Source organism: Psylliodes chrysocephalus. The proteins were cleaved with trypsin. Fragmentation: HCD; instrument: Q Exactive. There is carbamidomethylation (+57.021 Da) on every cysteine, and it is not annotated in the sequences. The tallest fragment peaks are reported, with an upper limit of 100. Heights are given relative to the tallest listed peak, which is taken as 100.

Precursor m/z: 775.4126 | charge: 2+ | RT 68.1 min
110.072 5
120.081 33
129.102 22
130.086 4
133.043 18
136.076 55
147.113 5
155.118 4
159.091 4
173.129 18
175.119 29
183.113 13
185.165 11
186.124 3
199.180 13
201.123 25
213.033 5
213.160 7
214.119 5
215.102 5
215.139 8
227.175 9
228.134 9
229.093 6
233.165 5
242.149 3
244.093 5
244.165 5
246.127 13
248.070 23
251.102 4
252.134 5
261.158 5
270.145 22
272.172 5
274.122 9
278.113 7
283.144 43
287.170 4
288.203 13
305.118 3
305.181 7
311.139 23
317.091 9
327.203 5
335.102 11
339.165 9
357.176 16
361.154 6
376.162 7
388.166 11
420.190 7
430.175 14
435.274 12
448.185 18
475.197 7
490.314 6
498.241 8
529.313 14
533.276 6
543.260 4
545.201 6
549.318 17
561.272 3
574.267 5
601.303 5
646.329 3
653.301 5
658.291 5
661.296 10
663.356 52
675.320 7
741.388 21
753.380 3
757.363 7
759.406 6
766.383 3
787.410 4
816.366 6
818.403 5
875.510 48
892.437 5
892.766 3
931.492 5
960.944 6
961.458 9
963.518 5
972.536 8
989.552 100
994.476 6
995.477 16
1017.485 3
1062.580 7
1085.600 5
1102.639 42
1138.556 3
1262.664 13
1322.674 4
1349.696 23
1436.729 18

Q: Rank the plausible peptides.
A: ISSCLNVLNNFLR
How sure: 99%

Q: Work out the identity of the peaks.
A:
175.119,y1
288.203,y2
435.274,y3
549.318,y4
663.356,y5
875.510,y7
989.552,y8
1102.639,y9
1262.664,y10
1349.696,y11
1436.729,y12
201.123,b2
448.185,b4
561.272,b5
675.320,b6
646.329,y5-NH3
759.406,y6-NH3
972.536,y8-NH3
1085.600,y9-NH3
183.113,b2-H2O
270.145,b3-H2O
430.175,b4-H2O
543.260,b5-H2O
658.291,b6-NH3
757.363,b7-NH3
173.129,a2
420.190,a4
533.276,a5
185.165,internal VL-CO
186.124,internal NV-CO
213.160,internal VL
214.119,internal NV
228.134,internal LN
229.093,internal NN
233.165,internal FL-CO
246.127,internal CL-CO
248.070,internal SC
261.158,internal FL
274.122,internal CL
317.091,internal SSC-H2O
327.203,internal LNV
335.102,internal SSC
361.154,internal SCL
376.162,internal NNF
388.166,internal CLN
475.197,internal SCLN
120.081,Imm-F
133.043,Imm-C(cam)

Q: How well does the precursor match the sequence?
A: The calculated m/z equals 775.4114; accordingly, the error equals +1.5 ppm.